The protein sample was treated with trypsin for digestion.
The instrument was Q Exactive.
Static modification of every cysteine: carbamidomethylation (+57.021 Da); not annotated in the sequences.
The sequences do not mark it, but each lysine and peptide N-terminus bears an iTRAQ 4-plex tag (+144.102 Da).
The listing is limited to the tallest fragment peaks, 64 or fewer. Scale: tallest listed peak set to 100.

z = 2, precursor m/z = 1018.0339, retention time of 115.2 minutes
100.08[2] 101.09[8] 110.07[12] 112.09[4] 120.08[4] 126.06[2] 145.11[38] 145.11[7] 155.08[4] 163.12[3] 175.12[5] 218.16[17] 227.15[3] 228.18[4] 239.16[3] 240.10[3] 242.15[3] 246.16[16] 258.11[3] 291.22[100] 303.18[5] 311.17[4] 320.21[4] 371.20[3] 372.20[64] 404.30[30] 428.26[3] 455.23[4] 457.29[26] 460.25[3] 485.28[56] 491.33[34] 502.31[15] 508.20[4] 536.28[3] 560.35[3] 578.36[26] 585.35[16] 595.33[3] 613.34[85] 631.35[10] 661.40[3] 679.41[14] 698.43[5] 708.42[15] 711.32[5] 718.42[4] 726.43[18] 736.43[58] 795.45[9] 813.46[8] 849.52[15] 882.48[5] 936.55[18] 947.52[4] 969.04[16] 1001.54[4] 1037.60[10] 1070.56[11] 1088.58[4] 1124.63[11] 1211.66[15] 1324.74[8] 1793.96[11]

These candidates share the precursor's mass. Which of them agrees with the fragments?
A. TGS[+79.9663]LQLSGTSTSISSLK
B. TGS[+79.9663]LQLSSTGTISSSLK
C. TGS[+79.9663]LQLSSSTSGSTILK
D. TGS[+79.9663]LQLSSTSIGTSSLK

Candidate D.

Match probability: 0.99
Fragment matches:
- 291.22: y1 +K
- 404.30: y2 +L
- 491.33: y3 +S
- 578.36: y4 +S
- 679.41: y5 +T
- 736.43: y6 +G
- 849.52: y7 +I
- 936.55: y8 +S
- 1037.60: y9 +T
- 1124.63: y10 +S
- 1211.66: y11 +S
- 1324.74: y12 +L
- 246.16: b1 +T
- 303.18: b2 +G
- 711.32: b5 +S[+79.9663]LQ
- 560.35: y4-H2O
- 661.40: y5-H2O
- 718.42: y6-H2O
- 372.20: b3-H3PO4
- 485.28: b4-H3PO4
- 613.34: b5-H3PO4
- 726.43: b6-H3PO4
- 813.46: b7-H3PO4
- 1001.54: b9-H3PO4
- 1088.58: b10-H3PO4
- 218.16: a1
- 969.04: parent-H3PO4^2
- 242.15: int. LQ
- 145.11: cleaved tag